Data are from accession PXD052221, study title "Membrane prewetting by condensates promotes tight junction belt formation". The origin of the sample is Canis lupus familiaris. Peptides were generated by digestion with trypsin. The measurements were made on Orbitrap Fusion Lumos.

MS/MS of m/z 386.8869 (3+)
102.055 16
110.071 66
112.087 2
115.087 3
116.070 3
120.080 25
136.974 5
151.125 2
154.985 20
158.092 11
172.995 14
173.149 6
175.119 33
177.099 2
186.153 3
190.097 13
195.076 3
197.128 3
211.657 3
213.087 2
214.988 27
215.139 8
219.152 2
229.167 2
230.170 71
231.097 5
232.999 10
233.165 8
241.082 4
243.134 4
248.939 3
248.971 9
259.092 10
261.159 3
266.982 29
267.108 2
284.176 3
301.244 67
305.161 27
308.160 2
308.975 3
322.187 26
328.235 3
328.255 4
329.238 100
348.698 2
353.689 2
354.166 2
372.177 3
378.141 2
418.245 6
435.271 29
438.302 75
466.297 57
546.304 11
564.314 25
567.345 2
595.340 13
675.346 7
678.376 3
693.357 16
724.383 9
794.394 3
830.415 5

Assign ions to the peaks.
y1 at 175.119; y2 at 322.187; y3 at 435.271; y4 at 564.314; y5 at 693.357; y6 at 830.415; b1 at 329.238; b2 at 466.297; b3 at 595.340; b4 at 724.383; y1-NH3 at 158.092; y2-NH3 at 305.161; y3-NH3 at 418.245; y4-H2O at 546.304; y5-H2O at 675.346; b4-H2O++ at 353.689; a1 at 301.244; a2 at 438.302; a3 at 567.345; internal EL-CO at 215.139; internal EE-CO at 231.097; internal LF-CO at 233.165; internal EE-H2O at 241.082; internal EL at 243.134; internal EE at 259.092; internal LF at 261.159; internal HE at 267.108; internal EEL-H2O at 354.166; internal EEL at 372.177; imm E at 102.055; imm H at 110.071; imm R-NH3 at 112.087; imm F at 120.080; cleaved tag at 230.170

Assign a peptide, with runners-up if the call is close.
(tmt)-VHEELFR (very strong)

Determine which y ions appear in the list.
y1, y2, y3, y4, y5 and y6.

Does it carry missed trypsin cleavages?
The peptide contains none.

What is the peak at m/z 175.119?
Peak m/z 175.119 -> y1: the last residue (R), charge 1+.